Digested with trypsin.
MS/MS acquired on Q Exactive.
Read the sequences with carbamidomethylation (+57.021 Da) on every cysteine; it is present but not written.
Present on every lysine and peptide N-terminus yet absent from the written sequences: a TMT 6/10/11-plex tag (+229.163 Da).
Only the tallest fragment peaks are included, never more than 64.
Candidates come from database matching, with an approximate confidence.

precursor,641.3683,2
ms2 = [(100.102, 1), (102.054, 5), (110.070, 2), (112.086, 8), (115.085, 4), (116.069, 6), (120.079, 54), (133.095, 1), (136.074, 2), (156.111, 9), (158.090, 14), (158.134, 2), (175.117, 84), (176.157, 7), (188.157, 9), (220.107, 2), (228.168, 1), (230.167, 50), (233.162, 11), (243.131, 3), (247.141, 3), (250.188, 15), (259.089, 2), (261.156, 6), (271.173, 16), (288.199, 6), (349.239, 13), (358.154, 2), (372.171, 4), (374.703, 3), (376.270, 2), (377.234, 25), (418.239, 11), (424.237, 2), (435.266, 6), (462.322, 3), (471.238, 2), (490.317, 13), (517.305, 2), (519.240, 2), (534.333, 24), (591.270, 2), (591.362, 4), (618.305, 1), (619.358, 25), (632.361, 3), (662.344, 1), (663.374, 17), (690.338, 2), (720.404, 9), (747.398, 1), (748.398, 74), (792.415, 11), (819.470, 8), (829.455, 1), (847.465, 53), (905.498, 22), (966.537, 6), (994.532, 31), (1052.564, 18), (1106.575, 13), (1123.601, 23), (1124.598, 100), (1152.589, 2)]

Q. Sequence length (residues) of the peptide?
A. Length: 8 residues.

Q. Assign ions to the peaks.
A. y1 +R 175.117; y2 +L 288.199; y3 +F 435.266; y4 +V 534.333; y5 +E 663.374; y6 +E 792.415; y7 +L 905.498; b1 +F 377.234; b2 +L 490.317; b3 +E 619.358; b4 +E 748.398; b5 +V 847.465; b6 +F 994.532; y1-NH3 158.090; y2-NH3 271.173; y3-NH3 418.239; y4-NH3 517.305; b5-H2O 829.455; a1 349.239; a2 462.322; a3 591.362; a4 720.404; a5 819.470; a6 966.537; p-H2O(2+) 632.361; internal FL-CO 233.162; internal LE 243.131; internal VF 247.141; internal EE 259.089; internal FL 261.156; internal EEV 358.154; internal LEE 372.171; internal LEEV 471.238; imm E 102.054; imm R-NH3 112.086; imm F 120.079; cleaved tag 230.167

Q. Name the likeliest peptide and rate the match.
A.
  FLEEVFLR (99%)